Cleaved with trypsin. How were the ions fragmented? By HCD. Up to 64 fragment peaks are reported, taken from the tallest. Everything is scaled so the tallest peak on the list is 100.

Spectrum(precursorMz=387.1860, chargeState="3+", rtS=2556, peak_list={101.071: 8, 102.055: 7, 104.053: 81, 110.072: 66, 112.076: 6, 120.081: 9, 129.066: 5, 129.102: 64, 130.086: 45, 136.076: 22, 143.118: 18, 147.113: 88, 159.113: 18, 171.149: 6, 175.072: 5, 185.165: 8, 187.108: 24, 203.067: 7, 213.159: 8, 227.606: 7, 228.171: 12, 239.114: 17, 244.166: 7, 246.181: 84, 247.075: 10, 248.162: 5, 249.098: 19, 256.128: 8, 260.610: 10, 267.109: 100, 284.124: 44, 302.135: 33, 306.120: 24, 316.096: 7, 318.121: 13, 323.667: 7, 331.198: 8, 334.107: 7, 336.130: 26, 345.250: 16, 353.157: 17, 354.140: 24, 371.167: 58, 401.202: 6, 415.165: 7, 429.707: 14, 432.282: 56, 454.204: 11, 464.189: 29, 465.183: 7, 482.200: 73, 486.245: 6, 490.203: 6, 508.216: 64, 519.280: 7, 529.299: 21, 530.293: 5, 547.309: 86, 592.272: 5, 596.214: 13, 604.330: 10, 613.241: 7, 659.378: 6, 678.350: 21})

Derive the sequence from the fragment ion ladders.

Precursor m/z = 387.1860, charge = 3+, neutral mass = 1158.536 Da.

With water plus a proton (19.018) as the starting point, the y ladder from the C-terminus reads:
y1 147.113: +128.095 = K
y2 246.181: +99.068 = V
y3 345.250: +99.069 = V
y4 432.282: +87.032 = S
y5 547.309: +115.027 = D
y6 678.350: +131.041 = M
How far from the last y ion to MH+? 481.19 = an unread stretch

b fragments, read from the N-terminus, starting with one proton (1.007):
b2 267.109: +266.102 = a gap consistent with E + H
b3 354.140: +87.031 = S
b4 482.200: +128.060 = Q
b5 613.241: +131.041 = M

Reading, N- to C-terminus: [gap 266.102]SQMDSVVK (unresolved stretches are given as masses).

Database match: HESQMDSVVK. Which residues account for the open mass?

- HE: calculated 266.102, observed 266.102
Whole peptide: calculated 1158.534 Da, measured 1158.536.

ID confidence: almost certain, 99%
Peak labels: {"147.11": "y1", "246.18": "y2", "345.25": "y3", "432.28": "y4", "547.31": "y5", "678.35": "y6", "267.11": "b2", "354.14": "b3", "482.20": "b4", "613.24": "b5", "129.10": "y1-H2O", "130.09": "y1-NH3", "228.17": "y2-H2O", "529.30": "y5-H2O", "249.10": "b2-H2O", "336.13": "b3-H2O", "464.19": "b4-H2O", "596.21": "b5-NH3", "239.11": "a2", "454.20": "a4", "159.11": "SV-CO internal", "175.07": "DS-CO internal", "187.11": "SV internal", "203.07": "DS internal", "247.08": "MD internal", "284.12": "DSV-H2O internal", "302.14": "DSV internal", "316.10": "MDS-H2O internal", "334.11": "MDS internal", "401.20": "DSVV internal", "101.07": "Imm-Q", "102.06": "Imm-E", "104.05": "Imm-M", "110.07": "Imm-H"}